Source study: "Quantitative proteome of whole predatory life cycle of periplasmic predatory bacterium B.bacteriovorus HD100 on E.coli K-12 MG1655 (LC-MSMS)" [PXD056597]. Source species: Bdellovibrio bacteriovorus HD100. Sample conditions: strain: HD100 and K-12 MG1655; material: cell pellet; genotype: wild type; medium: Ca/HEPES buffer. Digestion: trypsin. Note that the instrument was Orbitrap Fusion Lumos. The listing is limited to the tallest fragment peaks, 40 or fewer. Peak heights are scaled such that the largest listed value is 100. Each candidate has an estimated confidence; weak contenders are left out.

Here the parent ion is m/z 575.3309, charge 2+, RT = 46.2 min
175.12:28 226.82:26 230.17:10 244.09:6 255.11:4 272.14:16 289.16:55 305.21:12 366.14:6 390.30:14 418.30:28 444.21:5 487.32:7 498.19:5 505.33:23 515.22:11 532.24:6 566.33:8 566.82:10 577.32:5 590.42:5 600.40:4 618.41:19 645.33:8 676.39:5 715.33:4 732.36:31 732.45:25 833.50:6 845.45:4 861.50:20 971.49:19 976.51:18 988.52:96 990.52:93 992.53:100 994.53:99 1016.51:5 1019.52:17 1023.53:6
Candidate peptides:
1) (tmtpro)-ISLNENR, confident
Elemental formula: C42[13C]7H85N13[15N]2O16
Monoisotopic mass: 1148.6474 Da
Matched intensity: 40%
Bonds covered: 6 of 6
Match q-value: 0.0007
From protein: Branched-chain amino acid ABC transporter, amino acid-binding protein (Bd3385, Q6MHZ9)
Position in protein: 343-349
Taxon: Bdellovibrio bacteriovorus
Precursor neutral mass: 1148.647 Da
Order taken from the database: none
Explained peaks:
289.16 → y2
732.36 → y6
175.12 → y1
418.30 → b1
732.45 → b4
505.33 → b2
861.50 → b5
618.41 → b3
272.14 → y2-NH3
390.30 → a1
305.21 → tag ion
515.22 → y4-NH3
566.82 → prec-NH3++
566.33 → prec-H2O++
645.33 → y5
487.32 → b2-H2O
532.24 → y4
833.50 → a5
590.42 → a3
444.21 → SLNE internal
715.33 → y6-NH3
600.40 → b3-H2O